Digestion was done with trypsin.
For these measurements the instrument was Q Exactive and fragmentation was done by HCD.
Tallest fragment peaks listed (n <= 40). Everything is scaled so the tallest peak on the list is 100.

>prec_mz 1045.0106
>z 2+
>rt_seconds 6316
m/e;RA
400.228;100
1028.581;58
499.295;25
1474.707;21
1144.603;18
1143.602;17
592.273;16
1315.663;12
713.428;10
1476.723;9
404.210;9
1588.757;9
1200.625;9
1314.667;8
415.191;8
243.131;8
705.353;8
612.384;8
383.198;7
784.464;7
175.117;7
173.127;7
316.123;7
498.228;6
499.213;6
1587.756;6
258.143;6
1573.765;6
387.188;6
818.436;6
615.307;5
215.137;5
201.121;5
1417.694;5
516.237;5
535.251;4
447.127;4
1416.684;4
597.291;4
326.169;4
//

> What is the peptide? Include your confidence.
TVSGGNVC[Carbamidomethyl]NGDPFATIVPGAR [firm, 99%]

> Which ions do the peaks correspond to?
y4 (400.228), y10 (1028.581), y5 (499.295), y14 (1474.707), y11+i (1144.603), y11 (1143.602), y13+i (1315.663), y7 (713.428), y12 (1200.625), y13 (1314.667), y6 (612.384), y4-17 (383.198), y8 (784.464), y1 (175.117), a2 (173.127), int. SGGN (316.123), b6-18 (498.228), b6-17 (499.213), y15 (1573.765), b7 (615.307), int. TI (215.137), b2 (201.121), b6 (516.237), int. C[Carbamidomethyl]NGD (447.127), b7-18 (597.291)

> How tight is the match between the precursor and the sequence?
Calc. m/z 1045.0102, error +0.4 ppm.

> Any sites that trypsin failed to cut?
Count: 0.